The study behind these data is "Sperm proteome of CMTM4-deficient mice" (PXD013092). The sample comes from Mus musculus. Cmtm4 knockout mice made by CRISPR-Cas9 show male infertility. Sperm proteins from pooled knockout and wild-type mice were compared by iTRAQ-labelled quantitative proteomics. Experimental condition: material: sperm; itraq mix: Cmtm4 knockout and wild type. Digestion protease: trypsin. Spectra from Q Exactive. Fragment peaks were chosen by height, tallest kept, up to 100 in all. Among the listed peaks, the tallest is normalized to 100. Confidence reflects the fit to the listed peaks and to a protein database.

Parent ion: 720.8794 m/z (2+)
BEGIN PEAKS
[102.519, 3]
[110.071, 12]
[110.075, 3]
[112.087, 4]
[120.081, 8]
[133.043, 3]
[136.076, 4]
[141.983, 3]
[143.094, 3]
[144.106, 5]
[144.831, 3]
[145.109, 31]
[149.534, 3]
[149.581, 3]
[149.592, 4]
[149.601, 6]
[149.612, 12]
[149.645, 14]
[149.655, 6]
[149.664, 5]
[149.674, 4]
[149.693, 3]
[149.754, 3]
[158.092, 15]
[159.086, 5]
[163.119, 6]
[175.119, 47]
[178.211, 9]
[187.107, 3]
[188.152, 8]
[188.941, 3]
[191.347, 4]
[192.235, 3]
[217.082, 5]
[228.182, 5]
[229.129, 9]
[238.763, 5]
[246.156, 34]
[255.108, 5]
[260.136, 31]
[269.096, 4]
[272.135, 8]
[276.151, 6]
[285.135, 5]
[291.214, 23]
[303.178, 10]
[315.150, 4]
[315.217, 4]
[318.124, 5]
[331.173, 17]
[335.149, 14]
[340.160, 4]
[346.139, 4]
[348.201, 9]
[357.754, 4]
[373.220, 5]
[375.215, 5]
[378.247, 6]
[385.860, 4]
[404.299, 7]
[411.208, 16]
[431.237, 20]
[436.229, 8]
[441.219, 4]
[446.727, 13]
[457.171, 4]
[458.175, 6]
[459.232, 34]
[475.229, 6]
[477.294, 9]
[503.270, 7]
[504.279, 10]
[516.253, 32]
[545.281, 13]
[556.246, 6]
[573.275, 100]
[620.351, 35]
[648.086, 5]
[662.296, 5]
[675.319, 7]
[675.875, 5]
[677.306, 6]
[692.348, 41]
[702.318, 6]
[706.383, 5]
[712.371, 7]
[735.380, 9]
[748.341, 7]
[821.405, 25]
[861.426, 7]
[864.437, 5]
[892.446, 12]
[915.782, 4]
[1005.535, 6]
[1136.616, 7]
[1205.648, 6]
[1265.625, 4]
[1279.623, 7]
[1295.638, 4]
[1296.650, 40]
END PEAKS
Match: [iTRAQ4plex]-C[Carbamidomethyl]K[iTRAQ4plex]EDAIFNR 99%
Mods: an iTRAQ 4-plex tag on the N-terminus, carbamidomethylation on C1 and an iTRAQ 4-plex tag on K2; Molecular formula: C56[13C]6H101N17[15N]2O18S; Precursor mass error: +0.5 ppm; Share of listed intensity explained: 26%; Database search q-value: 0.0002; Species: Mus musculus; Measured neutral mass: 1439.744 Da
Explained peaks: 175.119 [y1], 436.229 [y3], 620.351 [y5], 735.380 [y6], 1136.616 [y8], 706.383 [b3], 821.405 [b4], 411.208 [b4++], 892.446 [b5], 446.727 [b5++], 1005.535 [b6], 503.270 [b6++], 158.092 [y1-NH3], 272.135 [y2-NH3], 712.371 [prec-NH3++], 112.087 [immonium R-NH3], 120.081 [immonium F], 133.043 [immonium C(cam)], 145.109 [whole tag]